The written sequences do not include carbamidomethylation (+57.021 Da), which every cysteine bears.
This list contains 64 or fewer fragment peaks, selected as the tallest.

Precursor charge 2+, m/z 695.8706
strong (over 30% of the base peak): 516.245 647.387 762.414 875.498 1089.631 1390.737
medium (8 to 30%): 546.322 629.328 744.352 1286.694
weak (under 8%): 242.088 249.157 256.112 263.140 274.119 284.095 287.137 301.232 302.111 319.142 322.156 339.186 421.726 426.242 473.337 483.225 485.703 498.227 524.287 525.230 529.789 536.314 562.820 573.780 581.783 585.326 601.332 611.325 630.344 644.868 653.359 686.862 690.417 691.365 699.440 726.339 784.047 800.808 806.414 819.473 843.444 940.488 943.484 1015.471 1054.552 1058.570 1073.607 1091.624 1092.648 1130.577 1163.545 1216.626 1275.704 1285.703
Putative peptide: DWK(hib)LDPVLYR, probability 90%
Formula: C66H99N15O18
Theoretical neutral mass: 1389.7293 Da
Explained intensity: 82%
Backbone bonds with an ion: 7 of 9
Protein's organism: Mus musculus
Measured neutral mass: 1389.727 Da
Order taken from the database: P6-V7, L8-Y9
Peak annotations: y5 647.387, y6 762.414, y7 875.498, y8 1089.631, y9 1275.704, b2 302.111, b3 516.245, b4 629.328, b5 744.352, b7 940.488, b9 1216.626, y8-H2O 2+ 536.314, b3-H2O 498.227, b4-H2O 611.325, b5-H2O 726.339, a2 274.119, a4 601.332, parent-H2O 2+ 686.862, parent 1390.737

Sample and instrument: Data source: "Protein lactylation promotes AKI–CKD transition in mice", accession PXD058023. Organism(s): Mus musculus. Recorded for this sample: material: kidney. Proteins were digested with trypsin. The mass spectrometer used for acquisition was timsTOF Pro. Fragments with a clear isotope pattern were recalculated as singly charged ions.